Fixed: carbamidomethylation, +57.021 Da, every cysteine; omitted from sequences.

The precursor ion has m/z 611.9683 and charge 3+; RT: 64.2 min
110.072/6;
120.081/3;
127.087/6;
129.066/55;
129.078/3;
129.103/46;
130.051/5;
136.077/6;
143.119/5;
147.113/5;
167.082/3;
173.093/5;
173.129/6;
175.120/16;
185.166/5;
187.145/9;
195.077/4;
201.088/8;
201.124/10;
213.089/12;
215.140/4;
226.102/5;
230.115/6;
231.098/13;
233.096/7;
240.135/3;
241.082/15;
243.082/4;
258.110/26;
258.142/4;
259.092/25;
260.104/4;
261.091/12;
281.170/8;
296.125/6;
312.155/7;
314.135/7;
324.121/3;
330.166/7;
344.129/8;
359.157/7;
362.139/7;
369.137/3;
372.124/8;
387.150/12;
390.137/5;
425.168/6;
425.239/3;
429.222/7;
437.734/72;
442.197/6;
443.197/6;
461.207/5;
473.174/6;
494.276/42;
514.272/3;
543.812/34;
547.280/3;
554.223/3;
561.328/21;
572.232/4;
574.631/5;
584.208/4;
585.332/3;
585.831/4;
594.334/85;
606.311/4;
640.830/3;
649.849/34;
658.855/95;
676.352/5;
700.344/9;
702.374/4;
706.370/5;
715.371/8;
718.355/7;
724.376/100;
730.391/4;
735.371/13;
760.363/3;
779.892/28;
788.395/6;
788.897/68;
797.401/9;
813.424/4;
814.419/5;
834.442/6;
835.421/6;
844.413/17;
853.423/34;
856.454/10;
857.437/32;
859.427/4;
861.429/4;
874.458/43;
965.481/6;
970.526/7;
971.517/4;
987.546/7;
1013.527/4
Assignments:
y12++ 724.376
y11++ 658.855
y10++ 594.334
y7++ 437.734
y13++ 788.897
b2+ 129.066
y7+ 874.458
y8++ 494.276
y9++ 543.812
y11-H2O++ 649.849
y14++ 853.423
y7-NH3+ 857.437
y13-H2O++ 779.892
b3+ 258.110
EE internal 259.092
y4+ 561.328
y14-H2O++ 844.413
y1+ 175.120
EE-H2O internal 241.082
ET internal 231.098
ET-H2O internal 213.089
EM internal 261.091
b4+ 387.150
TV internal 201.124
y7-H2O+ 856.454
PTDVMR internal 700.344
AE internal 201.088
MET-H2O internal 344.129
EEM-H2O internal 372.124
y4++ 281.170
y12-H2O++ 715.371
a4+ 359.157
EM-CO internal 233.096
y7-NH3++ 429.222
y5-NH3++ 330.166
MET internal 362.139
y8-NH3+ 970.526
y8+ 987.546
PTD internal 314.135
PTD-H2O internal 296.125
a3+ 230.115
TV-CO internal 173.129
METV internal 461.207
EEM internal 390.137
AE-CO internal 173.093
y5+ 676.352
EM-H2O internal 243.082
y10-H2O++ M+1 585.831
b4-H2O+ 369.137
y10-H2O++ 585.332
ID: GAEEMETVIPTDVMRR
Certainty: 0.99
Mods: none
Chemical formula: C75H128N22O27S2
Error: +3.8 ppm
Protein: protein deglycase (PARK7, A0A6J0U6X8)
Residues: 13-28
Precursor neutral mass: 1832.883 Da

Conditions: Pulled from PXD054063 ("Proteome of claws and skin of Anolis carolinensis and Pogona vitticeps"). Organisms in this study: Anolis carolinensis and Pogona vitticeps. Experimental condition: material: back skin. The digest was prepared with trypsin. Note that the data were acquired on Orbitrap Exploris 480 with HCD fragmentation.